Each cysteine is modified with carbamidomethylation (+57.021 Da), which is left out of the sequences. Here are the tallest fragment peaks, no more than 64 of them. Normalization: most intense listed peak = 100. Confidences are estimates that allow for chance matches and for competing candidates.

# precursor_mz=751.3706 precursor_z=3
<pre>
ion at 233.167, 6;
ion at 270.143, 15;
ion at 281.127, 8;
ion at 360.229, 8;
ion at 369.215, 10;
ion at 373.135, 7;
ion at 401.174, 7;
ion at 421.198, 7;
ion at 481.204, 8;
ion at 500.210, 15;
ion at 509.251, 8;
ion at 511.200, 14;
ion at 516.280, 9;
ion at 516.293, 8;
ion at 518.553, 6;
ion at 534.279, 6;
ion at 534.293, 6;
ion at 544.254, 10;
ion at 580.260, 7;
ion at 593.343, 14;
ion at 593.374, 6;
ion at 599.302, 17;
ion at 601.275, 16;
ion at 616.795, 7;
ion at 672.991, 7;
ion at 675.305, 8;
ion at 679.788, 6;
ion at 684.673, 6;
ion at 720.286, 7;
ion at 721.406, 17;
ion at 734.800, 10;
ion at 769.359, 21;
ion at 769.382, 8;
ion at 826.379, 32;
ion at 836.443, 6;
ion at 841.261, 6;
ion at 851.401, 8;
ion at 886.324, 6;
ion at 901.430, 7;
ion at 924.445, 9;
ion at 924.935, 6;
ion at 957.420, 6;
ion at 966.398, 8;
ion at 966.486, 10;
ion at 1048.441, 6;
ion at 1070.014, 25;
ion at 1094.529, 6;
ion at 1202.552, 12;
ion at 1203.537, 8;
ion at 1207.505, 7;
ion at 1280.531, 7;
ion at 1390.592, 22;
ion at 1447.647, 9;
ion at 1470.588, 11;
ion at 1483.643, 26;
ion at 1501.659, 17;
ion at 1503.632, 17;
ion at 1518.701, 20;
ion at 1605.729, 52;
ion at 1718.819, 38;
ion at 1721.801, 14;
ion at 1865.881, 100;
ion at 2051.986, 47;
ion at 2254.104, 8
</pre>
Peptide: LSSVFLSATN(deam)HEEDQPAHLR
Est. probability: 80%
Could also be: none
Measured neutral mass: 2251.090 Da
Ions assigned:
m/z 1865.881: y16
m/z 1605.729: y14
m/z 2051.986: y18
m/z 1718.819: y15
m/z 1070.014: y19 2+
m/z 1518.701: y13
m/z 1501.659: y13-NH3
m/z 721.406: y6
m/z 270.143: b3-H2O
m/z 369.215: b4-H2O
m/z 516.280: b5-H2O
m/z 1447.647: y12
m/z 924.445: y16-H2O 2+
m/z 851.401: y15-NH3 2+
m/z 360.229: int VFL
m/z 373.135: int EDQ
m/z 534.293: b5
m/z 1094.529: y9
m/z 836.443: y7
m/z 924.935: y16-NH3 2+

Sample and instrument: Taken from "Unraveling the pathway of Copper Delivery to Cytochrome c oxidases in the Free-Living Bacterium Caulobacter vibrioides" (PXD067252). The biological material was derived from Caulobacter vibrioides NA1000. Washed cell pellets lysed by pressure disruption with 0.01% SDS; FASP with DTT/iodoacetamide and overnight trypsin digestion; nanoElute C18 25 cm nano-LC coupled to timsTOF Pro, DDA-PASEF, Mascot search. Sample conditions: strain: NA1000; material: whole cells. Digested with trypsin. The experiment used timsTOF Pro as its mass spectrometer.